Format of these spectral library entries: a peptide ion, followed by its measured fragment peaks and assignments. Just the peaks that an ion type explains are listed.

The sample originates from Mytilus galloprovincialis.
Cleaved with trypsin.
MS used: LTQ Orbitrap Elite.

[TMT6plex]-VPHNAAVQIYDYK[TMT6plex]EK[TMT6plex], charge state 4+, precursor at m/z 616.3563
101.071:7 <immonium Q>
110.071:58 <immonium H>
136.076:16 <immonium Y>
230.170:100 <intact tag>
282.179:6 <b3^2+>
299.172:4 <AVQ internal>
301.244:9 <a1>
329.239:45 <b1>
374.720:3 <b5^2+>
376.276:25 <y1>
410.239:4 <b6^2+>
426.292:13 <b2>
505.322:7 <y2>
535.354:9 <a3>
563.350:20 <b3>
677.396:15 <b4>
748.432:3 <b5>
819.464:7 <b6>
822.471:3 <y9^2+>
857.995:3 <y10^2+>
862.577:5 <y3>
1303.725:17 <y6>
1416.816:4 <y7>
Match confidence: almost certain, 99%

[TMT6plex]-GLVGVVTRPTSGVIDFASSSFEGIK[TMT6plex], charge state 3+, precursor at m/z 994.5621
120.081:33 <immonium F>
230.170:100 <intact tag>
287.192:20 <b1>
372.280:21 <a2>
376.276:66 <y1>
400.277:36 <b2>
499.344:19 <b3>
546.381:68 <y3>
556.366:23 <b4>
655.434:50 <b5>
675.423:40 <y4>
754.503:27 <b6>
822.490:21 <y5>
840.997:16 <b15^2+>
855.543:13 <b7>
909.523:22 <y6>
996.551:22 <y7>
1083.587:42 <y8>
1301.686:36 <y10>
1416.711:24 <y11>
1529.811:20 <y12>
1680.963:71 <b15>
Match confidence: almost certain, 99%

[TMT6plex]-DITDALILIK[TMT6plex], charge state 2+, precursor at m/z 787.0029
230.171:49 <intact tag>
288.120:16 <TDA internal>
345.198:41 <b1>
376.277:44 <y1>
430.288:17 <a2>
458.283:18 <b2>
489.362:21 <y2>
559.333:11 <b3>
602.447:23 <y3>
674.358:74 <b4>
715.531:18 <y4>
745.394:61 <b5>
830.482:8 <a6>
858.478:100 <b6>
899.651:15 <y6>
971.564:53 <b7>
1014.677:16 <y7>
1084.644:23 <b8>
1115.727:10 <y8>
Match confidence: almost certain, 99%

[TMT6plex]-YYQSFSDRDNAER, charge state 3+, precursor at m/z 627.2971
101.071:14 <immonium Q>
102.055:7 <immonium E>
112.087:9 <immonium R-17>
120.081:73 <immonium F>
136.076:100 <immonium Y>
158.092:14 <y1-17>
175.119:75 <y1>
217.097:5 <SF-18 internal>
230.170:71 <intact tag>
235.109:6 <SF internal>
287.134:6 <y2-17>
365.238:23 <a1>
375.200:9 <y3>
393.233:42 <b1>
472.218:11 <y4-17>
489.242:45 <y4>
528.301:14 <a2>
556.297:66 <b2>
587.243:8 <y5-17>
604.269:29 <y5>
656.364:10 <a3>
684.357:52 <b3>
743.344:14 <y6-17>
743.396:9 <a4>
771.390:41 <b4>
858.370:16 <y7-17>
918.451:6 <b5>
945.400:57 <y8-17>
962.419:5 <y8>
1092.468:25 <y9-17>
1120.505:7 <b7>
1179.501:48 <y10-17>
1307.558:15 <y11-17>
1470.620:13 <y12-17>
Match confidence: almost certain, 99%